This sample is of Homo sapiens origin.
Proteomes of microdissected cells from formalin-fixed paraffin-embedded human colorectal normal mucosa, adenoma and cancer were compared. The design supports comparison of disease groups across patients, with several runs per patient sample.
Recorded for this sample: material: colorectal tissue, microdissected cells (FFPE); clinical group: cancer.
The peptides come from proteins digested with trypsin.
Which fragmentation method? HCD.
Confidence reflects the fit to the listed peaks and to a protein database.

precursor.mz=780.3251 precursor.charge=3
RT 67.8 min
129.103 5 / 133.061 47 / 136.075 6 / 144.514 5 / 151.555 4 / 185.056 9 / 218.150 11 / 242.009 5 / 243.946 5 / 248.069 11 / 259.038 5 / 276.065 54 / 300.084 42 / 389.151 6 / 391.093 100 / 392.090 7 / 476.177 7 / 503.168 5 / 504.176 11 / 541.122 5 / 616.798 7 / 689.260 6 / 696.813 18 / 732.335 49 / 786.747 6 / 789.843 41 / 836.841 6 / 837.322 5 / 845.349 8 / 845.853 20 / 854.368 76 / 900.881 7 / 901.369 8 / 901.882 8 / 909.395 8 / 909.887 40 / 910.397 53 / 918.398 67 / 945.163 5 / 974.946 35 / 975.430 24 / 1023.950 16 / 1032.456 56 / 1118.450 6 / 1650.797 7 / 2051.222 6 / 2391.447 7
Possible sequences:
1) DC(+57.02)DLQEDAC(+57.02)YNC(+57.02)GRGGHIAK (prob. 90%)
PTMs: carbamidomethylation on C2, carbamidomethylation on C9 and carbamidomethylation on C12
Chemical formula: C92H143N31O35S3
Calculated mass: 2337.9525 Da
Share of listed intensity explained: 73%
Observed mass: 2337.953 Da
Stretches of unproven order: D1-C2, Y10-I18, A19-K20
Assignments: y1-H2O = 129.103, Y immonium = 136.075, y2 = 218.150, a2 = 248.069, b2 = 276.065, internal C(+57.02)DL = 389.151, b3 = 391.093, b4 = 504.176, y11++ = 616.798, y12++ = 696.813, y13++ = 732.335, y14++ = 789.843, y15-NH3++ = 845.853, y15++ = 854.368, y16-H2O++ = 909.395, y16-NH3++ = 909.887, y16-NH3++ isotope = 910.397, y16++ = 918.398, y17++ = 974.946, y18-NH3++ = 1023.950, y18++ = 1032.456